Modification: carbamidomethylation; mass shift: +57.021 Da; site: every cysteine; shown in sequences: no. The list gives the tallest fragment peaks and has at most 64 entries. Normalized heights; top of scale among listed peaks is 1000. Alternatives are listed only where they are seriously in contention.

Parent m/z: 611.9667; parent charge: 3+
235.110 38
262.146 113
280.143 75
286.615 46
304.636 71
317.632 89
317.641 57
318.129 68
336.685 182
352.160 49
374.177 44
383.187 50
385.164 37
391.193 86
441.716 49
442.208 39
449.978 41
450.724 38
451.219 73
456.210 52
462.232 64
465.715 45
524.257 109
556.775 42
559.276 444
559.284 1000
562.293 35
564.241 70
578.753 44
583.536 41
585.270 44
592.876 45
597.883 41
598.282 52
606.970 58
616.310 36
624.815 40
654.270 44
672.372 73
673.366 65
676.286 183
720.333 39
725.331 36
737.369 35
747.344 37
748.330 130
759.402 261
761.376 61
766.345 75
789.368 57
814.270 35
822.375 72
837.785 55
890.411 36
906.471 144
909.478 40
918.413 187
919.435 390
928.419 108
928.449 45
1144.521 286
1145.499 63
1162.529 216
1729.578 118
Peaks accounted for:
235.110,internal FS
262.146,y2
280.143,y5^2+
317.641,b6-18^2+
318.129,b6-17^2+
336.685,y6^2+
374.177,b7-18^2+
383.187,b7^2+
391.193,y3
456.210,b8-17^2+
462.232,y4
559.284,y5
672.372,y6
747.344,b7-18
748.330,b7-17
759.402,y7
906.471,y8
928.419,b8
1144.521,b10-18
1145.499,b10-17
1162.529,b10
What it could be:
1. QGTNHNLYFSLPAESR - 99%
PTMs: none; Molecular formula: C80H120N24O26; Theoretical neutral mass: 1832.8806 Da; Precursor mass error: -1.2 ppm; Cleavages seen: 8 of 15; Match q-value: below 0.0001; Protein: Phosphate-selective porin O and P (SAMN05444388_10386, A0A1M5KI88); Location: 266-281; Taxon: Flavobacterium johnsoniae

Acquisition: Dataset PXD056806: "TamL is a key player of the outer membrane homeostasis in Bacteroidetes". The sample is from Flavobacterium johnsoniae. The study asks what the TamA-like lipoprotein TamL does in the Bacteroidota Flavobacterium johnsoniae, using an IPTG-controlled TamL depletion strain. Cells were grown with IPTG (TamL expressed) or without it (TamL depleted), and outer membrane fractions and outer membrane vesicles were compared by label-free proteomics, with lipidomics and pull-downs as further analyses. The enzyme used for digestion was trypsin. Instrument: timsTOF Pro.